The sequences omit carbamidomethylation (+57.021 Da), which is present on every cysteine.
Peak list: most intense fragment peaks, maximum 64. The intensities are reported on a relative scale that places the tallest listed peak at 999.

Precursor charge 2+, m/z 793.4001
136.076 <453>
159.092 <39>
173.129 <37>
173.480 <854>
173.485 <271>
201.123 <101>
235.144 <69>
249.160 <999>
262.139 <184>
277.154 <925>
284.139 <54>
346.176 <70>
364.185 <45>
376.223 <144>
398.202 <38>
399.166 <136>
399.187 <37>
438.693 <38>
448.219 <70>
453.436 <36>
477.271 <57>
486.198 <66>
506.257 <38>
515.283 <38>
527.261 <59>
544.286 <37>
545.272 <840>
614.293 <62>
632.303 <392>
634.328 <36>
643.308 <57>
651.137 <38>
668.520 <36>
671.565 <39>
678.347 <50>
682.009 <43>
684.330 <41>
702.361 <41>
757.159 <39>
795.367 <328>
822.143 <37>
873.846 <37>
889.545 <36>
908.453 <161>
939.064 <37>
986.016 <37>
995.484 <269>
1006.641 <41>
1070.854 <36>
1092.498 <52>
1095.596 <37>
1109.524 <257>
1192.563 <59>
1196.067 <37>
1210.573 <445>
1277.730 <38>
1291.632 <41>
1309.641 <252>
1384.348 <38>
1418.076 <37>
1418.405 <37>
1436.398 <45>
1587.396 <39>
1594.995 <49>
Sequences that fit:
#1 LYVTNSLYSPWDK (confidence 99%)
Modifications: none
Molecular formula: C75H108N16O22
Calculated mass: 1584.7824 Da
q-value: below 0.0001
Species: Chlamydomonas reinhardtii
Neutral mass: 1584.786 Da
Matched peaks:
- 249.160: a2
- 277.154: b2
- 545.272: y4
- 136.076: Y immonium
- 1210.573: y10
- 632.303: y5
- 795.367: y6
- 995.484: y8
- 1109.524: y9
- 1309.641: y11
- 262.139: y2
- 908.453: y7
- 376.223: b3
- 399.166: int. PWD
- 201.123: int. VT
- 448.219: y3
- 346.176: int. YVT-H2O
- 486.198: int. SPWD
- 614.293: y5-H2O
- 527.261: y4-H2O
- 1192.563: y10-H2O
- 477.271: b4
- 284.139: int. PW
- 1092.498: y9-NH3
- 678.347: b6
- 364.185: int. YVT
- 1291.632: y11-H2O
- 159.092: W immonium
- 173.129: int. VT-CO

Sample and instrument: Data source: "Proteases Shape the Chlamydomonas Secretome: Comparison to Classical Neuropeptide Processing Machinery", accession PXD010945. Sample origin: Chlamydomonas reinhardtii. The protease used was trypsin. The measurements used Orbitrap Fusion as the mass spectrometer and HCD for fragmentation.